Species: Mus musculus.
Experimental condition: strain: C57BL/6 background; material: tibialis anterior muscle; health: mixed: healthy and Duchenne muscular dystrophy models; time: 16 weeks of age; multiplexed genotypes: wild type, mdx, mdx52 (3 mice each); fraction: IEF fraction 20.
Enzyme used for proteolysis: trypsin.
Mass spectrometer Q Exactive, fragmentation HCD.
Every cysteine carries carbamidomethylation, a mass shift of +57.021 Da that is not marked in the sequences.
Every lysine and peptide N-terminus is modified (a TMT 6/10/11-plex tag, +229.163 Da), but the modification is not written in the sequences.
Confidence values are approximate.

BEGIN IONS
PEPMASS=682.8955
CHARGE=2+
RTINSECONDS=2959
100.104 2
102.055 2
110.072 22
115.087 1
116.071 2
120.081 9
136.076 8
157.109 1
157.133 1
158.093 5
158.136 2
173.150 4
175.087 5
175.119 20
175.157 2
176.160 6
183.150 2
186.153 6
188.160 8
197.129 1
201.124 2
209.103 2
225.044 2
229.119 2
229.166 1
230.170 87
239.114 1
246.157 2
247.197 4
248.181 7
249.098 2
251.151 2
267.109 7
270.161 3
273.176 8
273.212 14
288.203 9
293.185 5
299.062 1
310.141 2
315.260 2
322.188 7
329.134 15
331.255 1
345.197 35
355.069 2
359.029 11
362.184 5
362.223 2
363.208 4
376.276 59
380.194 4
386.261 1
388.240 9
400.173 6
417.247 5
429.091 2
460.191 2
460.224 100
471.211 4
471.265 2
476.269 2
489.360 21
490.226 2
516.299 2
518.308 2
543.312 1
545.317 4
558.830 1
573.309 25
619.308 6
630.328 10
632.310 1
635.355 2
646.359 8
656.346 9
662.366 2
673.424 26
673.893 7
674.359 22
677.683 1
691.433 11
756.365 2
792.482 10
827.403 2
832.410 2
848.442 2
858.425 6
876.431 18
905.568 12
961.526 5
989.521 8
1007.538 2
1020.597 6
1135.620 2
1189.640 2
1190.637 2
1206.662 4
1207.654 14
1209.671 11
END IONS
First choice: DDLTW[Oxidation]LK
Estimated confidence: probable, 90%
Modified residues: oxidation on W5
Calculated monoisotopic mass: 1363.7753 Da
Precursor mass error: +0.8 ppm
Intensity explained: 59%
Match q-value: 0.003
Protein: Nebulin (Neb, A0A571BF58)
Position in protein: 5570-5576
Taxon: Mus musculus
Measured neutral mass: 1363.776 Da
Residues whose order the peaks leave open: none
Marked peaks: 201.12 = int. DL-CO | 229.12 = int. DL | 230.17 = intact tag | 345.20 = b1 | 376.28 = y1 | 460.22 = b2 | 489.36 = y2 | 545.32 = a3 | 573.31 = b3 | 646.36 = a4 | 656.35 = b4-H2O | 673.42 = y3-H2O | 673.89 = precursor-H2O++ | 674.36 = b4 | 691.43 = y3 | 792.48 = y4 | 858.43 = b5-H2O | 876.43 = b5 | 905.57 = y5 | 961.53 = a6 | 989.52 = b6 | 1020.60 = y6